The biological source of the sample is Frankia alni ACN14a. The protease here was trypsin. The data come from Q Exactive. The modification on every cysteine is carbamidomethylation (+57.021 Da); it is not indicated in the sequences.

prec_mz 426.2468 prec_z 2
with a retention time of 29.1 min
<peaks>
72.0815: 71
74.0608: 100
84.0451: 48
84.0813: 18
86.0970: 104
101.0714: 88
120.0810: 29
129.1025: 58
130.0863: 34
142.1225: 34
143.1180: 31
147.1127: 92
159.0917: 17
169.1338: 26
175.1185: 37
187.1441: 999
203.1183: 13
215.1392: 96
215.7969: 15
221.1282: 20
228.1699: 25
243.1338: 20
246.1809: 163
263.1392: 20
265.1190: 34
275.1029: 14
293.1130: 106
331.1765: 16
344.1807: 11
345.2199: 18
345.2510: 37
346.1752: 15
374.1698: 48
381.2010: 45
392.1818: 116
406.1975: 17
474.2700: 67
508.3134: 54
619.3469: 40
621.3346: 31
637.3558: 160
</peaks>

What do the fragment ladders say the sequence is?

Precursor record: m/z 426.2468 | charge 2+ | neutral mass 850.479 Da.

y series, C-terminal end first, starting from the mass of water plus a proton (19.018):
y1 147.1127: +128.0949 = K
y2 246.1809: +99.0682 = V
y3 345.2510: +99.0701 = V
y4 508.3134: +163.0624 = Y
y5 637.3558: +129.0424 = E
Mass difference, last y ion to MH+: 214.13 = a gap that could be L/I + T

Start at 1.007 (a proton) and follow the b series from the N-terminus:
b2 215.1392: +214.1319 = a gap that could be L/I + T
b3 344.1807: +129.0415 = E

Putting the steps together: {214.1319}EYVVK. This is not a full sequence.

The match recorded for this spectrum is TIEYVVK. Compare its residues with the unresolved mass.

- TI: calculated 214.132, observed 214.1319
Its calculated mass is 850.480 Da, and the precursor gives 850.479.

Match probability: 0.99
Identified fragments: 72.0815 (Imm-V); 74.0608 (a1); 84.0451 (Imm-E-H2O); 84.0813 (Imm-K-NH3); 86.0970 (Imm-L/I); 129.1025 (y1-H2O); 130.0863 (y1-NH3); 147.1127 (y1); 187.1441 (a2); 215.1392 (b2); 228.1699 (y2-H2O); 243.1338 (internal-IE); 246.1809 (y2); 263.1392 (internal-YV); 265.1190 (internal-EY-CO); 275.1029 (internal-EY-H2O); 293.1130 (internal-EY); 344.1807 (b3); 345.2510 (y3); 374.1698 (internal-EYV-H2O); 392.1818 (internal-EYV); 406.1975 (internal-IEY); 508.3134 (y4); 619.3469 (y5-H2O); 637.3558 (y5)